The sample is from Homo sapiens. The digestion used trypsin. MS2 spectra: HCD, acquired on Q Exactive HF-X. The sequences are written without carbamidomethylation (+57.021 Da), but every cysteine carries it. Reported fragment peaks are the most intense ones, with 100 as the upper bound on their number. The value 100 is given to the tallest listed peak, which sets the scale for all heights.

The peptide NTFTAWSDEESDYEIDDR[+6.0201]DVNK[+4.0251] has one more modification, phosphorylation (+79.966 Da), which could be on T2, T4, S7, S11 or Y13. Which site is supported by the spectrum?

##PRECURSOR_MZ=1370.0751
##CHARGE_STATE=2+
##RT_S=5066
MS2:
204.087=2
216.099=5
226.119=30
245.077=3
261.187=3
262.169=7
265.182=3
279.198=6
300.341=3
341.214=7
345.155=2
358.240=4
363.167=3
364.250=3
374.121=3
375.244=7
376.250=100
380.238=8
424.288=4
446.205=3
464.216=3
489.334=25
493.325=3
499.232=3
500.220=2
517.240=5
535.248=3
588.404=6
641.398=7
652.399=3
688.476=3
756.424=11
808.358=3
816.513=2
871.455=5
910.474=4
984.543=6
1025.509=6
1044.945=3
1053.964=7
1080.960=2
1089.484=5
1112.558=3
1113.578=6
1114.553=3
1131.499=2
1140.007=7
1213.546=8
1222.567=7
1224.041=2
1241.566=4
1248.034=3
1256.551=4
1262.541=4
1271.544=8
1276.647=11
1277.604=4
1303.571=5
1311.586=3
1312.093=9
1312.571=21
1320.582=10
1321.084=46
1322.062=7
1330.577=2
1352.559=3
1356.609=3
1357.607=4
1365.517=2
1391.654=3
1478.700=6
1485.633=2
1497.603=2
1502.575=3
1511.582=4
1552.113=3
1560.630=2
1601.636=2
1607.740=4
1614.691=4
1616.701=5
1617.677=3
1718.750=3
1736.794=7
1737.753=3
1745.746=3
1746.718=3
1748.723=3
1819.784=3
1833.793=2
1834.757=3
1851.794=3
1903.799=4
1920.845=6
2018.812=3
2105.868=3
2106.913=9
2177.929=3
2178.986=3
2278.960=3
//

The site of modification is S7; the peptide is NTFTAWS[+79.9663]DEESDYEIDDR[+6.0201]DVNK[+4.0251]. A modification at S7 accounts for b4 at 464.216, b5 at 535.248 and y16 at 2018.812, whereas one at T4 does not. Fits S7, not S11: y12 at 1478.700, y13 at 1607.740 and y14 at 1736.794. b2 at 216.099, b3 at 363.167 and y20++ at 1262.541 can be explained by S7 but not by T2.

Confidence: confident
Identified fragments:
mz,ion
1321.084,precursor-H3PO4++
756.424,y6
1276.647,y10
2106.913,y17-H3PO4
1213.546,y20-H3PO4++
1053.964,y17-H3PO4++
1140.007,y19-H3PO4++
1736.794,y14
641.398,y5
1478.700,y12
1113.578,y9
984.543,y8
1920.845,y16-H3PO4
517.240,b5-H2O
1089.484,y18-H3PO4++
216.099,b2
871.455,y7
1262.541,y20++
1607.740,y13
374.121,internal DEE
1851.794,y15
363.167,b3
464.216,b4
2177.929,y18-H3PO4
1391.654,y11
446.205,b4-H2O
265.182,y2
364.250,y3
535.248,b5
2018.812,y16
1833.793,y15-H2O
1365.517,b12-H3PO4
345.155,b3-H2O